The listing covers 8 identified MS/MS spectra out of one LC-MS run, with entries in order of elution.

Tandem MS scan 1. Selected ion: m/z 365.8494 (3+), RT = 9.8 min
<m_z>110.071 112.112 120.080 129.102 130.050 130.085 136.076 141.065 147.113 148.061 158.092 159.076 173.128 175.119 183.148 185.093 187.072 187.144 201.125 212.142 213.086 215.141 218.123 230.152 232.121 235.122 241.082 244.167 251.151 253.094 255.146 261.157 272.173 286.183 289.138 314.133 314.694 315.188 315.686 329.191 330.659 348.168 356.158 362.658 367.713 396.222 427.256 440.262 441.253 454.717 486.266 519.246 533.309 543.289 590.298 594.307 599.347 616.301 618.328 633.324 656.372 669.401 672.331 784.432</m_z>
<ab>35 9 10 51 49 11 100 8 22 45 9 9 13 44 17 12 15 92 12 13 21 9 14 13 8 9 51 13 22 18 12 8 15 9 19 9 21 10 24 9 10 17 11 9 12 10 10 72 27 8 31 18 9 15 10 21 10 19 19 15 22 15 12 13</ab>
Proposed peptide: KKNDIYGEE [good]
Modifications: none | Chemical formula: C47H74N12O18 | Monoisotopic mass: 1094.5244 Da | Mass error: +1.8 ppm | Source protein: Rab GDP dissociation inhibitor beta (GDI2, P50397)
Peak labels: [(136.076, "Y immonium"), (129.102, "b2++"), (130.050, "y1-H2O"), (148.061, "y1"), (486.266, "b4"), (599.347, "b5"), (235.122, "b4-NH3++")]

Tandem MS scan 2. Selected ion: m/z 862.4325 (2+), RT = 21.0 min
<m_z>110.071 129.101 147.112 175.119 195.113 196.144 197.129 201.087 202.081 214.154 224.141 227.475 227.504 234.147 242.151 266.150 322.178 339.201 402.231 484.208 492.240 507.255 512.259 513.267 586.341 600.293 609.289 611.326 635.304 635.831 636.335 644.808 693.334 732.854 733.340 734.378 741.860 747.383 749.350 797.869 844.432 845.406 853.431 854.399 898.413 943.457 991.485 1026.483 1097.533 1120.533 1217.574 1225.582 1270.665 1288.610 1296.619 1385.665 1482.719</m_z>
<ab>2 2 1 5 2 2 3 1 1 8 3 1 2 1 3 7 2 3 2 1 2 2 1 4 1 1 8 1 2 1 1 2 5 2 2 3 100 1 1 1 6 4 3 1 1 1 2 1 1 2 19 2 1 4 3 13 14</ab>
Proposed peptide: QLPPAPEEQVQSTSGR [firm]
Modifications: none | Chemical formula: C72H118N22O27 | Monoisotopic mass: 1722.8537 Da | Mass error: -1.9 ppm | Source protein: Ladinin 1 (LAD1, A0A3S5ZP82)
Peak labels: [(741.860, "y14++"), (1217.574, "y11"), (1482.719, "y14"), (1385.665, "y13"), (214.154, "a2"), (609.289, "y11++"), (266.150, "internal-PPA"), (844.432, "b8-H2O"), (693.334, "y13++"), (175.119, "y1"), (1288.610, "y12"), (845.406, "b8-NH3"), (339.201, "b3"), (853.431, "prec-H2O++"), (224.141, "b2-H2O"), (242.151, "b2"), (734.378, "y7"), (644.808, "y12++"), (991.485, "y9"), (322.178, "b3-NH3"), (1120.533, "y10"), (732.854, "y14-H2O++"), (195.113, "internal-PP"), (635.304, "y6"), (507.255, "y5"), (733.340, "y14-NH3++"), (600.293, "y11-H2O++"), (586.341, "b6-H2O")]

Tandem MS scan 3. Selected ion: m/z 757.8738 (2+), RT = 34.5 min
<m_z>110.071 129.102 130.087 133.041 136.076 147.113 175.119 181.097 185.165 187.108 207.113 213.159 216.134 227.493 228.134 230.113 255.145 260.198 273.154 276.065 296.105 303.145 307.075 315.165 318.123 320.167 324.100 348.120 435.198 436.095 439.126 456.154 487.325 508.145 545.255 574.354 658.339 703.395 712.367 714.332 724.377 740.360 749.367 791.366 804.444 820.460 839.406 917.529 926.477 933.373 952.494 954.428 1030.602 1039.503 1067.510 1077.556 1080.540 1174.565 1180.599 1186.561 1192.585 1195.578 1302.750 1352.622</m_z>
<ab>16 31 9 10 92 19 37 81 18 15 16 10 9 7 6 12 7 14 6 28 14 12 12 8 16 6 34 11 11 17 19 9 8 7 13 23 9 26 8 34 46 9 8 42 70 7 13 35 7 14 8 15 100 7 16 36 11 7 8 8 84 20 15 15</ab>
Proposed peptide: YRDQIDYIIC[Carbamidomethyl]R [firm]
Modifications: carbamidomethylation on C10 | Chemical formula: C66H103N19O20S | Monoisotopic mass: 1513.7347 Da | Mass error: -1.1 ppm
Peak labels: [(136.076, "Y immonium"), (724.377, "y5"), (791.366, "b6"), (175.119, "y1"), (1195.578, "y9"), (318.123, "y2-NH3"), (1067.510, "b8"), (954.428, "b7"), (839.406, "y6"), (303.145, "b2-NH3"), (435.198, "b3"), (1080.540, "y8"), (133.041, "C(cam) immonium"), (658.339, "b5-H2O"), (1180.599, "b9"), (952.494, "y7"), (749.367, "prec-NH3++"), (320.167, "b2")]
Looks chimeric with: YC[Carbamidomethyl]DC[Carbamidomethyl]LTESNLIK (2+, m/z 758.34): y1 147.113, y2 260.198, b2 324.100, b3 439.126, y4 487.325, y5 574.354, y6 703.395, y7 804.444, y8 917.529, y9 1077.556, y10 1192.585, y11 1352.622

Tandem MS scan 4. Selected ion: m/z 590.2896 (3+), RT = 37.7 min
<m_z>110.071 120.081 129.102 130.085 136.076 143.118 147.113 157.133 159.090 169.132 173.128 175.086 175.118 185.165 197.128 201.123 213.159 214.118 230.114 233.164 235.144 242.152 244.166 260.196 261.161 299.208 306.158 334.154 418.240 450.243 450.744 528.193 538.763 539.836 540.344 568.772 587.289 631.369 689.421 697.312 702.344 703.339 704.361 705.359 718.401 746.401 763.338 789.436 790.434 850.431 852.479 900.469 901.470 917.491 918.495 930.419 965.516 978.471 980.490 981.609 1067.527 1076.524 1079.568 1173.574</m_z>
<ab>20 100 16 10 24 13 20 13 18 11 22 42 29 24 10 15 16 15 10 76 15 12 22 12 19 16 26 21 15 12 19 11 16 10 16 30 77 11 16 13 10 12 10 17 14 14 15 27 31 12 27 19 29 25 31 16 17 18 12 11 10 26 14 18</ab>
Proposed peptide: FWVYPPEKGEEYPK [good]
Modifications: none | Chemical formula: C87H117N17O23 | Monoisotopic mass: 1767.8508 Da | Mass error: -2.2 ppm | Source protein: Hemopexin (HPX, Q3SZV7)
Peak labels: [(120.081, "F immonium"), (587.289, "y10++"), (306.158, "a2"), (1076.524, "y9"), (136.076, "Y immonium"), (244.166, "y2"), (334.154, "b2"), (147.113, "y1"), (159.090, "W immonium"), (1173.574, "y10"), (538.763, "y9++"), (129.102, "y1-H2O"), (850.431, "y7"), (130.085, "y1-NH3")]
Looks chimeric with: FLQASEELLK (2+, m/z 589.33): y2 260.196, b2 261.161, y5 631.369, y6 718.401, y7 789.436, y8 917.491

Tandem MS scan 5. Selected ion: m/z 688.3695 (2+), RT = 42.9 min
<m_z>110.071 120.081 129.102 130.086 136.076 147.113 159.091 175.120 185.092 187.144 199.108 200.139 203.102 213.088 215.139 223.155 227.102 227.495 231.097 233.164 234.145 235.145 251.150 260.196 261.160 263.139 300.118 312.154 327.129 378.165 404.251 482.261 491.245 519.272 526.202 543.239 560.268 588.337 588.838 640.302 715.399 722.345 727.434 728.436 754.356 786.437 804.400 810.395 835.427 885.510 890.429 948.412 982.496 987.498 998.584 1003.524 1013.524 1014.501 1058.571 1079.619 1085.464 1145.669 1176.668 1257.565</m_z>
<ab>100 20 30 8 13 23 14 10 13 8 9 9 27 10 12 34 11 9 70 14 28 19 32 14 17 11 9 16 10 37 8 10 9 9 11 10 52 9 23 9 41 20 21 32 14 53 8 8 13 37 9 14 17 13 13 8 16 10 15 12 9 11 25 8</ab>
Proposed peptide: TEFLVAPVDVASK [good]
Modifications: none | Chemical formula: C63H102N14O20 | Monoisotopic mass: 1374.7395 Da | Mass error: -10.9 ppm | Source protein: Ladinin 1 (LAD1, A0A3S5ZP82)
Peak labels: [(231.097, "b2"), (786.437, "y8"), (715.399, "y7"), (378.165, "b3"), (885.510, "y9"), (129.102, "y1-H2O"), (234.145, "y2"), (203.102, "a2"), (147.113, "y1"), (120.081, "F immonium"), (312.154, "internal-PVD"), (998.584, "y10"), (1145.669, "y11"), (482.261, "internal-PVDVA"), (213.088, "b2-H2O"), (491.245, "b4"), (519.272, "y5"), (404.251, "y4"), (130.086, "y1-NH3")]

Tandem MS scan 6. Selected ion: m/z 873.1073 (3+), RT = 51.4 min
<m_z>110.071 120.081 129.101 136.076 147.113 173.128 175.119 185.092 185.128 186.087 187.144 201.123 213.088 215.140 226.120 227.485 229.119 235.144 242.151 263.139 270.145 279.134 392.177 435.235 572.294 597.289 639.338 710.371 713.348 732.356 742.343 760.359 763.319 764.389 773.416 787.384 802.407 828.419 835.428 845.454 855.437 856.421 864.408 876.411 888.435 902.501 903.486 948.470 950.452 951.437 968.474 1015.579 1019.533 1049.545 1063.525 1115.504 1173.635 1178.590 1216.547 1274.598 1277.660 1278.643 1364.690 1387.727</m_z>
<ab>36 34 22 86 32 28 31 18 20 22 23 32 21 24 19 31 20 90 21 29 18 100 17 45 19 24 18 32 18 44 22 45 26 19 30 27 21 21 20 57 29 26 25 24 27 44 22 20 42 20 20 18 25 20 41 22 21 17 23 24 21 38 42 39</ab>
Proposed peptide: YVSGYGLQSGQLSTLLYNTHPYR [good]
Modifications: none | Chemical formula: C119H177N31O36 | Monoisotopic mass: 2616.2973 Da | Mass error: +1.1 ppm | Source protein: Phosphatidylinositol glycan anchor biosynthesis class T (PIGT, F1N4W0)
Peak labels: [(235.144, "a2"), (136.076, "Y immonium"), (435.235, "y3"), (1364.690, "y11"), (950.452, "y7"), (1063.525, "y8"), (110.071, "H immonium"), (175.119, "y1"), (263.139, "b2"), (787.384, "y6"), (1277.660, "y10"), (572.294, "y4"), (639.338, "y10++")]

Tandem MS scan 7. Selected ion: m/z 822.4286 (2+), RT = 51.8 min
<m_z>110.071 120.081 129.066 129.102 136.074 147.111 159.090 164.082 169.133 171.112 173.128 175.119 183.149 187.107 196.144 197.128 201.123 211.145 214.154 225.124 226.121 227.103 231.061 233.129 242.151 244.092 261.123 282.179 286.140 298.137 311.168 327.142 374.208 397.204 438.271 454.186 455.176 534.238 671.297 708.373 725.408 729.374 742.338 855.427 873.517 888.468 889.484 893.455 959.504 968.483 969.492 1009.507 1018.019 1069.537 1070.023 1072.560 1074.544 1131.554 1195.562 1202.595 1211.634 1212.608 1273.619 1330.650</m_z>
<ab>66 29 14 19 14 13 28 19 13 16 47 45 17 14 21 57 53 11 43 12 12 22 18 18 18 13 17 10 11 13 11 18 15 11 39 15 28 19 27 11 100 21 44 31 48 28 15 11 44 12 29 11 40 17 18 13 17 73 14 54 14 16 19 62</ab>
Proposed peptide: SLIGAAGDAYPGPLWR [firm]
Modifications: none | Chemical formula: C76H114N20O21 | Monoisotopic mass: 1642.8467 Da | Mass error: -2.5 ppm
Peak labels: [(725.408, "y6"), (1131.554, "y10"), (1330.650, "y13"), (1202.595, "y11"), (201.123, "b2"), (173.128, "a2"), (175.119, "y1"), (959.504, "y8"), (888.468, "y7"), (159.090, "W immonium"), (1273.619, "y12"), (242.151, "internal-IGA"), (1074.544, "y9"), (136.074, "Y immonium"), (244.092, "internal-AGD"), (708.373, "y6-NH3")]

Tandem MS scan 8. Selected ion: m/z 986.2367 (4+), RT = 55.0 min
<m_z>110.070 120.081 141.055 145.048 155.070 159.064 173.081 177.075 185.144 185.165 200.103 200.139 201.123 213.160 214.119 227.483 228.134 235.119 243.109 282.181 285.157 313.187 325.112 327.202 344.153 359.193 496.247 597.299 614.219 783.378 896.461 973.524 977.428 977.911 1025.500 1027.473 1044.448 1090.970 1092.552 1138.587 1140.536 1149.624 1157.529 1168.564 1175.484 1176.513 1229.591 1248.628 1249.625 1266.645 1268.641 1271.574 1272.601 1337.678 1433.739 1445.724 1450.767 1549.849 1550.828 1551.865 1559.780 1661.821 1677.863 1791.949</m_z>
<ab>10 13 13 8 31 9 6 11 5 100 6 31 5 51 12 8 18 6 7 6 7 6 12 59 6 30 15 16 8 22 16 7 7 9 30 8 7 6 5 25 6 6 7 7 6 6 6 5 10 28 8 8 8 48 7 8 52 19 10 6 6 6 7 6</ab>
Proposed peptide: LVNLGC[Carbamidomethyl]AMGHPSFVMSNSFTNQVLAQIELWTHPDK [good]
Modifications: carbamidomethylation on C6 | Chemical formula: C175H269N47O51S3 | Monoisotopic mass: 3940.9063 Da | Mass error: +2.9 ppm | Source protein: Adenosylhomocysteinase (AHCY, Q3MHL4)
Peak labels: [(185.165, "a2"), (327.202, "b3"), (1450.767, "y12"), (213.160, "b2"), (1337.678, "y11"), (200.139, "internal-NL-CO"), (1025.500, "y8"), (359.193, "y3"), (1266.645, "y10"), (1138.587, "y9"), (783.378, "y6"), (1549.849, "y13"), (228.134, "internal-NL"), (896.461, "y7"), (597.299, "y5"), (496.247, "y4"), (120.081, "F immonium"), (214.119, "internal-VN"), (1249.625, "y10-NH3"), (110.070, "H immonium"), (1433.739, "y12-NH3"), (285.157, "internal-NLG"), (243.109, "internal-NQ"), (1791.949, "y15"), (200.103, "internal-AQ"), (313.187, "internal-LAQ"), (235.119, "internal-HP"), (1248.628, "y10-H2O")]

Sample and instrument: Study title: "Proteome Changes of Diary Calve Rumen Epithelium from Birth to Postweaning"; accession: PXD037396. The origin of the sample is Bos taurus. Sample details: strain: Holstein; material: rumen epithelium. The digestion used trypsin. Acquisition: HCD on Q Exactive HF.